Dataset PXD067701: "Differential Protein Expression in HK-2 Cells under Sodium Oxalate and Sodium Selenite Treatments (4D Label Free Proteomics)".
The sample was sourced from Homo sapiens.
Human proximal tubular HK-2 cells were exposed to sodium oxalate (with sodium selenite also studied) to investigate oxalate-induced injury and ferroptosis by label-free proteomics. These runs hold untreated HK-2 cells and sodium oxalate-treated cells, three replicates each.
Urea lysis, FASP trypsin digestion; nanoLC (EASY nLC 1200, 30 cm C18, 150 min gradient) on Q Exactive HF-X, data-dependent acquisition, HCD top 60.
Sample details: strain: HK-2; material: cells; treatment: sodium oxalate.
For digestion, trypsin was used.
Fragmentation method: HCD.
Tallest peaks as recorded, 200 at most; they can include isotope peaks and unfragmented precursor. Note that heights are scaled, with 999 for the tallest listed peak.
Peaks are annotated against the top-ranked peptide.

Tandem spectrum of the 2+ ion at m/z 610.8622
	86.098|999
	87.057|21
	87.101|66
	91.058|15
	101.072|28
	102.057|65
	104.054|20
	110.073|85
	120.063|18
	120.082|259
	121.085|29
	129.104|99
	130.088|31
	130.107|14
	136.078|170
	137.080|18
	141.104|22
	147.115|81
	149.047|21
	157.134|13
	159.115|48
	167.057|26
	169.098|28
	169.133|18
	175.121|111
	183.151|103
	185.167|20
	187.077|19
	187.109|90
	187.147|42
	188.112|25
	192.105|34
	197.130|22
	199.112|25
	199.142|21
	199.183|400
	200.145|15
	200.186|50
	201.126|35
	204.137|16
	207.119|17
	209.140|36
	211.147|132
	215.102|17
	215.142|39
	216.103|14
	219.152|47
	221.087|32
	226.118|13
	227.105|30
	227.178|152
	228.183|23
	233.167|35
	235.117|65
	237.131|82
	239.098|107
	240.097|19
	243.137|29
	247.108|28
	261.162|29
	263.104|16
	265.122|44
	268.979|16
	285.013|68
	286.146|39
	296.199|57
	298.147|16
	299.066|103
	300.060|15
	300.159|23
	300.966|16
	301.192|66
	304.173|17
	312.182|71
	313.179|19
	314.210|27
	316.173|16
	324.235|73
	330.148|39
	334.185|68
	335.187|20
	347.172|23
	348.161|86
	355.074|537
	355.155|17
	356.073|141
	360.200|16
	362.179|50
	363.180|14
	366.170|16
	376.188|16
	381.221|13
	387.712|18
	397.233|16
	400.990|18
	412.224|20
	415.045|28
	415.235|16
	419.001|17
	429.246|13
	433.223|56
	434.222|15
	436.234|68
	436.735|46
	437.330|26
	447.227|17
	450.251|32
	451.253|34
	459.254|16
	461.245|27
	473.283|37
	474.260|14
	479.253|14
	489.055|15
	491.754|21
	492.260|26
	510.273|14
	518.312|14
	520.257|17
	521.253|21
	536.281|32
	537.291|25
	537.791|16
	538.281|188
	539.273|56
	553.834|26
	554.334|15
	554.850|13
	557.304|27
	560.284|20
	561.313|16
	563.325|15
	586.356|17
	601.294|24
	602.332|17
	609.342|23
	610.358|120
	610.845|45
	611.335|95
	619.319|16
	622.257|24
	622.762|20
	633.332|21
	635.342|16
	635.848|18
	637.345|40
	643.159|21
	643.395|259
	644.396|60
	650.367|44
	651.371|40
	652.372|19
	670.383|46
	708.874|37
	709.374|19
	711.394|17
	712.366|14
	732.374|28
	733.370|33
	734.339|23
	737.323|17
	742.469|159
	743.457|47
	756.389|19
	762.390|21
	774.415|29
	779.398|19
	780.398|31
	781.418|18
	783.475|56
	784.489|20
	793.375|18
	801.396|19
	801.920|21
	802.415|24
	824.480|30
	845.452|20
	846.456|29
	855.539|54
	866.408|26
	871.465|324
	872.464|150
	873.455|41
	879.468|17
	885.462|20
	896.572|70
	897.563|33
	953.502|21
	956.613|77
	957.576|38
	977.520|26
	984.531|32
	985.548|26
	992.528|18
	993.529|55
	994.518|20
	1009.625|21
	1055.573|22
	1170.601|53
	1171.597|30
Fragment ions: imm. L/I at 86.098, imm. N at 87.057, imm. L/I iso1 at 87.101, imm. Y at 136.078, imm. Y iso1 at 137.080, y1+ at 175.121, b2-H2O+ at 247.108, b2+ at 265.122, int(TLV-H2O) at 296.199, int(TLV) at 314.210, b3-H2O+ at 348.161, y3+ at 360.200, b3+ at 366.170, b4-H2O+ at 461.245, y4+ at 473.283, b4+ at 479.253, b6+ at 635.342, y6+ at 643.395, y6+ iso1 at 644.396, y7+ at 742.469, y8+ at 855.539, y9+ at 956.613
Suggested sequence: YTTLVGLLNAR [0.80]
Observed mass: 1219.710 Da